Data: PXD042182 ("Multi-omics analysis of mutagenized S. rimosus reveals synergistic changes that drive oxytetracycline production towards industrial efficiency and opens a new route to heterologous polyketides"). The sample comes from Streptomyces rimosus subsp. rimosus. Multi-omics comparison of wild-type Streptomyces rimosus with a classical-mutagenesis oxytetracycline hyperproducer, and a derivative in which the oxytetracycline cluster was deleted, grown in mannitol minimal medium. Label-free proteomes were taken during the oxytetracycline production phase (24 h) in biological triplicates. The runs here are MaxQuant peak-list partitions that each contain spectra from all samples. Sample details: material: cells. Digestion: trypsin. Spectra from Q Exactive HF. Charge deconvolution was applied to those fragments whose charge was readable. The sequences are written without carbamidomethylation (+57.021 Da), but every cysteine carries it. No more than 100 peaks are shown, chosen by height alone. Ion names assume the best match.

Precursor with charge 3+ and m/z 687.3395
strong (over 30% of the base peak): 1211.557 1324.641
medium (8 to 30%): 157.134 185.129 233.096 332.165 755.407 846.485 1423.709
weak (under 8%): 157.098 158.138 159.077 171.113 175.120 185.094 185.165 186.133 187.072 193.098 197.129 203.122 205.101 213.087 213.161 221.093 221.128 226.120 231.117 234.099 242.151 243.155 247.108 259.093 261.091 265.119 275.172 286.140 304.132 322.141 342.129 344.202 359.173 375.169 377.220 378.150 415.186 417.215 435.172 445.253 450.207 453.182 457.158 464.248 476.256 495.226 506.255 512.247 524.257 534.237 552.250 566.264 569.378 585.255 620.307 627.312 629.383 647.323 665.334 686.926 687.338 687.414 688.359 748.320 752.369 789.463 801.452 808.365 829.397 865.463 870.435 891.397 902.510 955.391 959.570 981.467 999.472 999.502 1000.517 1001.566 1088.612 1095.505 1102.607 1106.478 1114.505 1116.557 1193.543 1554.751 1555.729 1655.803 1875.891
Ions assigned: y1 +R (175.120) | y4 +STT (464.248) | y5 +Y (627.312) | y6 +K (755.407) | y7 +D (870.435) | y8 +E (999.472) | y9 +D (1114.505) | y10 +P (1211.557) | y11 +L (1324.641) | y12 +V (1423.709) | y13 +M (1554.751) | y14 +T (1655.803) | y16 +GY (1875.891) | b2 +AL (185.129) | b3 +G (242.151) | y8-H2O (981.467) | y10-H2O (1193.543) | a2 (157.134) | precursor³⁺ (687.338) | LG internal (171.113) | PD-CO internal (185.094) | VL-CO internal (185.165) | GY-CO internal (193.098) | MV-CO internal (203.122) | TM-CO internal (205.101) | PD internal (213.087) | VL internal (213.161) | GY internal (221.093) | MV internal (231.117) | TM internal (233.096) | YT-H2O internal (247.108) | YT internal (265.119) | GYT-H2O internal (304.132) | GYT internal (322.141) | TMV internal (332.165) | PDE internal (342.129) | MVL internal (344.202) | GYTM internal (453.182) | PDED internal (457.158) | YTMV internal (495.226) | PDEDK internal (585.255) | PDEDKY internal (748.320) | a2+i (158.138) | b2+i (186.133) | TM internal+i (234.099) | b3+i (243.155)
Possible identities: {"ALGYTMVLPDEDKYSTTR": "very strong, 99%"}
Modifications: none
Monoisotopic mass: 2058.9932 Da
Precursor mass error: +1.7 ppm
Protein's organism: Streptomyces rimosus
Observed mass: 2058.997 Da